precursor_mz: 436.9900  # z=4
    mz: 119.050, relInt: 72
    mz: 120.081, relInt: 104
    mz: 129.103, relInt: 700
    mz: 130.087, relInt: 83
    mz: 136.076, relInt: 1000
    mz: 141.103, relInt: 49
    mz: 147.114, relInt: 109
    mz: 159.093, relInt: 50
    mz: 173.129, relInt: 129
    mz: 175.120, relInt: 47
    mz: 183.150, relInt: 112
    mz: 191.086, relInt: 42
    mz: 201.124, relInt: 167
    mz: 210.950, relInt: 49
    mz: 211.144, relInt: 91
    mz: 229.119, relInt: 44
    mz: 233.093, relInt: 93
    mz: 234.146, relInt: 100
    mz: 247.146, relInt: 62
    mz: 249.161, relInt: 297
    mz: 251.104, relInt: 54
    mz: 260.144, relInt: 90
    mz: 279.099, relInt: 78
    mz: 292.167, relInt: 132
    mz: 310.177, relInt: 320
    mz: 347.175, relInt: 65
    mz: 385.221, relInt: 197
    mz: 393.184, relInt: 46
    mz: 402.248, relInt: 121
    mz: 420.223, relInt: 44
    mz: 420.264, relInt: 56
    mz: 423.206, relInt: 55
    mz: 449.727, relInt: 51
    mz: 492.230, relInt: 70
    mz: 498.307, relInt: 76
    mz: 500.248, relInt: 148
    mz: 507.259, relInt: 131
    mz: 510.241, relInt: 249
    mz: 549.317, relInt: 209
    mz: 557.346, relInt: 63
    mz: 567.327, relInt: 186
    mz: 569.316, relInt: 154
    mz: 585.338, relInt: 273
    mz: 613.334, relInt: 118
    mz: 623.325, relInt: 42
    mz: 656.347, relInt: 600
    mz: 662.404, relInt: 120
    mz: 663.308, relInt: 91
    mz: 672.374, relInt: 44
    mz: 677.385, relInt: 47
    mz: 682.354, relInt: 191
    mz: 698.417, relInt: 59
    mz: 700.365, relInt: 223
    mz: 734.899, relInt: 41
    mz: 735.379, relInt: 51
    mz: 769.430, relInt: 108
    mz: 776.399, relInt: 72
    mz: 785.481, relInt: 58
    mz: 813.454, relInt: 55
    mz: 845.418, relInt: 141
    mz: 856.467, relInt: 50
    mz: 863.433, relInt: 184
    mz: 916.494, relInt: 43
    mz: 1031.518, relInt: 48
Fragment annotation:
147.114 y1+
310.177 y2+
569.316 y4+
656.347 y5+
769.430 y6+
385.221 y6++
856.467 y7+
677.385 y11++
734.899 y12++
776.399 b6+
129.103 y1-H2O+
130.087 y1-NH3+
292.167 y2-H2O+
420.264 y3-H2O+
420.223 y7-NH3++
249.161 a2+
347.175 int. SMK
423.206 int. MKY
498.307 int. LRDL
500.248 int. DLRD
510.241 int. SMKY
136.076 imm(Y)
Candidate peptides:
- LYDLRDLSLSMKYK (confidence 99%)
Elemental formula: C79H129N19O23S | Calculated monoisotopic mass: 1743.9229 Da | Precursor error: +4.5 ppm | Share of listed intensity explained: 53% | Protein: WD repeat-containing protein 44 (WDR44, Q5JSH3) | Location: 768-781 | Measured neutral mass: 1743.931 Da | Order not shown by the fragments: L1-Y2, L4-D6, M11-K12

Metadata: Source species: Homo sapiens. The sample was digested using trypsin. Fragmentation = HCD.